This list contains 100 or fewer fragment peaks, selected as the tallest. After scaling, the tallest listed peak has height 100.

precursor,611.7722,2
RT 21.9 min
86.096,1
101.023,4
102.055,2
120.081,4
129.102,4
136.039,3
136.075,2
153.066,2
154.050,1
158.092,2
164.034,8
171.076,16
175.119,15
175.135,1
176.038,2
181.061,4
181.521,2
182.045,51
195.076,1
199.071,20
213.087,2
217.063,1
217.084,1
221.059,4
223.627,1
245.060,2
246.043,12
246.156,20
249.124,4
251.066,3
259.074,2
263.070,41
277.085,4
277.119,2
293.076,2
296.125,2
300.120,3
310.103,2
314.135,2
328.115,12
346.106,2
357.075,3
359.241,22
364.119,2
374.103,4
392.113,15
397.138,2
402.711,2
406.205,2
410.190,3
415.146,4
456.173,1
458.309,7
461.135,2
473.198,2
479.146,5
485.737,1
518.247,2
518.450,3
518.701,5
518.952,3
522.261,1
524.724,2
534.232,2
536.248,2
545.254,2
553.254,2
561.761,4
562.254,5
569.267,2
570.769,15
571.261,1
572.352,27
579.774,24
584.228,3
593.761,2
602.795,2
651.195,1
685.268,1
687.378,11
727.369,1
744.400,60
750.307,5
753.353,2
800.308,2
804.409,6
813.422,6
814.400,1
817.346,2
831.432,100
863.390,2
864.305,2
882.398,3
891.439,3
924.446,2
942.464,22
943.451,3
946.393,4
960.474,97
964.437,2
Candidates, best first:
* DM(+15.99)ESGDNVIAR - 0.99
Modified residues: oxidation on M2; Molecular formula: C47H79N15O21S; Calculated mass: 1221.5296 Da; Bonds covered: 9 of 10; Source protein: Embryo defective 1703 (KIW84_045466, A0A9D4XNW4); Species: Pisum sativum; Observed mass: 1221.530 Da
Ion assignments: 86.096 imm L/I | 102.055 imm E | 158.092 y1-NH3 | 175.119 y1 | 199.071 b2-CH4SO | 217.084 int(ES) | 245.060 b2-H2O | 246.156 y2 | 259.074 int(M(+15.99)E-H2O) | 263.070 b2 | 277.085 int(M(+15.99)E) | 328.115 b3-CH4SO | 359.241 y3 | 364.119 a3 | 374.103 b3-H2O | 392.113 b3 | 415.146 b4-CH4SO | 458.309 y4 | 461.135 b4-H2O | 479.146 b4 | 545.254 y10-H2O²⁺ | 572.352 y5 | 579.774 parent-CH4SO²⁺ | 651.195 b6 | 687.378 y6 | 727.369 y7-NH3 | 744.400 y7 | 800.308 b8-CH4SO | 813.422 y8-H2O | 814.400 y8-NH3 | 831.432 y8 | 864.305 b8 | 942.464 y9-H2O | 943.451 y9-NH3 | 960.474 y9

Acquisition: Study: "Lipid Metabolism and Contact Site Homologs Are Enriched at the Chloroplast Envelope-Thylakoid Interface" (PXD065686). The analysed material came from Lathyrus oleraceus. Digestion was done with trypsin. Instrument: Orbitrap Eclipse.